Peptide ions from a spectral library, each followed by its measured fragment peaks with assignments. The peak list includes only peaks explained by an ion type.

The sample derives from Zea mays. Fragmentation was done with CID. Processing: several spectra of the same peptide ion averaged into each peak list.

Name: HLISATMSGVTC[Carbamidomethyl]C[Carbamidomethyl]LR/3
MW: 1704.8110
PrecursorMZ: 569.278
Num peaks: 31
251.145 9 b2
304.631 2 y4²⁺
346.217 5 b3-H2O
364.228 10 b3
431.200 5 y3-NH3
433.247 7 b4-H2O
440.715 4 b9-H2O²⁺
448.224 11 y3
451.258 6 b4
504.285 10 b5-H2O
522.294 17 b5
591.228 4 y4-NH3
595.347 4 a6
605.330 42 b6-H2O
608.254 39 y4
623.341 40 b6
691.291 3 y5-H2O
692.280 5 y5-NH3
709.301 100 y5
736.370 9 b7-H2O
754.380 11 b7
808.369 17 y6
823.401 4 b8-H2O
865.388 39 y7
870.434 4 a9
880.421 12 b9-H2O
898.432 20 b9
934.410 6 y8-H2O
952.420 41 y8
997.500 3 b10
1083.464 5 y9
Estimated probability: 99%

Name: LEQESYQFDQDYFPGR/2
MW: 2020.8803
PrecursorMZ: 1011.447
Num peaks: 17
329.187 95 y3
371.183 59 b3
476.255 100 y4
500.226 37 b4
639.330 26 y5
732.312 24 b6-H2O
737.307 20 y6-NH3
750.323 24 b6
850.390 20 a7
878.377 34 b7
882.378 27 y7
890.366 54 y14²⁺
890.873 87 y14²⁺ isotope
997.422 40 y8
1025.461 19 b8
1140.474 25 b9
1144.485 40 y9
Estimated probability: 99%

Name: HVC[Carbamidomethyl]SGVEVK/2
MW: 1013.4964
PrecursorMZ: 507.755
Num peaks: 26
209.137 15 a2
237.127 9 b2
246.175 7 y2
287.074 4 internal C[Carbamidomethyl]SG-H2O
305.085 5 internal C[Carbamidomethyl]SG
357.206 4 y3-H2O
375.219 4 y3
376.160 7 b7-H2O²⁺
379.142 4 b3-H2O
397.157 8 b3
439.214 4 y8²⁺
474.291 6 y4
513.218 4 a5
523.199 6 b5-H2O
531.305 11 y5
541.210 34 b5
612.282 17 a6
618.340 14 y6
640.276 46 b6
741.330 10 a7
751.308 8 b7-H2O
769.318 100 b7
778.362 67 y7
840.388 10 a8
868.390 16 b8
877.433 44 y8
Estimated probability: 99%

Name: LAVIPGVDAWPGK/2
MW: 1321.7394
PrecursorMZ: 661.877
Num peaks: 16
185.126 2 b2
284.192 23 b3
301.184 7 y3
369.165 3 internal PGVD
369.278 6 a4
397.274 9 b4
398.282 2 b4 isotope
440.206 6 internal PGVDA
463.731 19 y9²⁺
487.259 5 y4
520.272 8 y10²⁺
558.297 2 y5
673.322 4 y6
829.407 11 y8
926.460 100 y9
1039.543 10 y10
Estimated probability: 99%